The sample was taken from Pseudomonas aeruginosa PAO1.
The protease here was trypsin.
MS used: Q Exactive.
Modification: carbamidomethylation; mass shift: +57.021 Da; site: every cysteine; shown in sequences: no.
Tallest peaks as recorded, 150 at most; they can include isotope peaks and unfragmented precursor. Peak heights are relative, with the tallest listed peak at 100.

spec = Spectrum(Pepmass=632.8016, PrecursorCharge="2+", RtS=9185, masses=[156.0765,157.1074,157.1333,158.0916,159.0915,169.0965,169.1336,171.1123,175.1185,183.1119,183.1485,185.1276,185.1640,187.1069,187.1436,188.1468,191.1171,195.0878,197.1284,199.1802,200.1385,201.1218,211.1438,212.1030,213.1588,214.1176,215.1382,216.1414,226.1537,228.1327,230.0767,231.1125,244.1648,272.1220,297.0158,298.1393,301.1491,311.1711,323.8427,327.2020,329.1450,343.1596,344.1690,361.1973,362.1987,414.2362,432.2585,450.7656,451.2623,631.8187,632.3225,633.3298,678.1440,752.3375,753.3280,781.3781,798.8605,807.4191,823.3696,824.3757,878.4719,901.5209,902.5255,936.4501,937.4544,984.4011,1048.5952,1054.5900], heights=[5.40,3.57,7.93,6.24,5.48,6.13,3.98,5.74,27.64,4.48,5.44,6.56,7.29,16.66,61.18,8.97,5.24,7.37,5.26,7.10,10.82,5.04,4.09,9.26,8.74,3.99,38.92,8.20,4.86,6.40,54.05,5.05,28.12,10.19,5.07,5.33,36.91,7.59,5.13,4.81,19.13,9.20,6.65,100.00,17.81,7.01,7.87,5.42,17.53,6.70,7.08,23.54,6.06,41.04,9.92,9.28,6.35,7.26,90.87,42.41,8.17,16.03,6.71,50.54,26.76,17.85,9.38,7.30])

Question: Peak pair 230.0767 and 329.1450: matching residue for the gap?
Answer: The gap equals 99.0683 and corresponds to valine (V), which has a residue mass of 99.0684.

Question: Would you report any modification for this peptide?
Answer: No, nothing to report.

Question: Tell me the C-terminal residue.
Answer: Arginine, i.e. R.

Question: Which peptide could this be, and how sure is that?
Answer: GGDVLAFEDWR
Probability correct: 0.99

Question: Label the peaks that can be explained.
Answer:
y1-H2O 157.1074
int. LA-CO 157.1333
y1-NH3 158.0916
W immonium 159.0915
y1 175.1185
int. LA 185.1276
int. VL-CO 185.1640
int. VL 213.1588
b3 230.0767
int. GDV 272.1220
a4 301.1491
b4 329.1450
y2-NH3 344.1690
y2 361.1973
y2 iso1 362.1987
y5 752.3375
y6 823.3696
y6 iso1 824.3757
y7 936.4501
y7 iso1 937.4544

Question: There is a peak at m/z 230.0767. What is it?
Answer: Peak at m/z 230.0767, assigned b3: the first 3 residues (GGD), charge 1+.

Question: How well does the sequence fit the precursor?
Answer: By calculation the m/z is 632.8015, which means an error of +0.2 ppm.

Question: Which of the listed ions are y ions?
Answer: y1, y2, y5, y6 and y7.

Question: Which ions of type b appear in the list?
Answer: b3 and b4.